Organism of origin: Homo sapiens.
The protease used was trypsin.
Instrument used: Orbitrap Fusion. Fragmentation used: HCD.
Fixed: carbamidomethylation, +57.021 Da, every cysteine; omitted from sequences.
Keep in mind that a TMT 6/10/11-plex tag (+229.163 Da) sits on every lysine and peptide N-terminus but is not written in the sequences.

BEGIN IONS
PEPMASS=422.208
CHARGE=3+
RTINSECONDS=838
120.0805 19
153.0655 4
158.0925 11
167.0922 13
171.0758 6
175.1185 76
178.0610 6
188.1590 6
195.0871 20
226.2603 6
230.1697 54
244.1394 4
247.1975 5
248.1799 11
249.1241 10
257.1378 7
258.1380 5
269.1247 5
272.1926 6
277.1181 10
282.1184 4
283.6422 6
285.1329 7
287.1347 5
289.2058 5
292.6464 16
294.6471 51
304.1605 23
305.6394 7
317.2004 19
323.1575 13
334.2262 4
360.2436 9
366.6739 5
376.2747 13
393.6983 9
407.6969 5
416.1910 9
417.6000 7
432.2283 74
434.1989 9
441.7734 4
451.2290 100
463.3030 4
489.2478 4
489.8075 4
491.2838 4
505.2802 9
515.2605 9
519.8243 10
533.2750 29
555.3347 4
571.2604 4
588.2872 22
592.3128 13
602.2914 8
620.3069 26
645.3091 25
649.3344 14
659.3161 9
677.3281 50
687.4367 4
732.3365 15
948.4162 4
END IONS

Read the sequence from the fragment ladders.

The precursor ion at m/z 422.208 carries charge 3+, so its neutral mass is 1263.602 Da.

y ions: C-terminus first, starting mass water plus a proton (19.018):
y1 175.1185: +156.1007 = R
y2 304.1605: +129.0420 = E
y3 451.2290: +147.0685 = F
y4 588.2872: +137.0582 = H
y5 645.3091: +57.0219 = G
y6 732.3365: +87.0274 = S
y8 948.4162: +216.0797 = maybe D + T, or E + S; order not shown
Taking the last y ion from MH+ leaves 316.19 = S with the terminal +229.16

We read the b series from the N-terminus, starting from a proton (1.007):
b1 317.2004: +316.1931 = S with the terminal +229.16
b2 432.2283: +115.0279 = D
b3 533.2750: +101.0467 = T
b4 620.3069: +87.0319 = S
b5 677.3281: +57.0212 = G

The spectrum matches SDTSGHFER, whose calculated mass is 1263.605 Da.

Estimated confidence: 0.99
Assignments: 120.0805 -> imm(F), 158.0925 -> y1-NH3, 167.0922 -> internal-GH-CO, 175.1185 -> y1, 195.0871 -> internal-GH, 230.1697 -> cleaved tag, 249.1241 -> internal-FE-CO, 257.1378 -> internal-HF-CO, 277.1181 -> internal-FE, 282.1184 -> internal-SGH, 285.1329 -> internal-HF, 287.1347 -> y2-NH3, 289.2058 -> a1, 294.6471 -> y4++, 304.1605 -> y2, 317.2004 -> b1, 323.1575 -> y5++, 366.6739 -> y6++, 407.6969 -> b6++, 432.2283 -> b2, 434.1989 -> y3-NH3, 451.2290 -> y3, 505.2802 -> a3, 515.2605 -> b3-H2O, 533.2750 -> b3, 571.2604 -> y4-NH3, 588.2872 -> y4, 592.3128 -> a4, 602.2914 -> b4-H2O, 620.3069 -> b4, 645.3091 -> y5, 649.3344 -> a5, 659.3161 -> b5-H2O, 677.3281 -> b5, 732.3365 -> y6, 948.4162 -> y8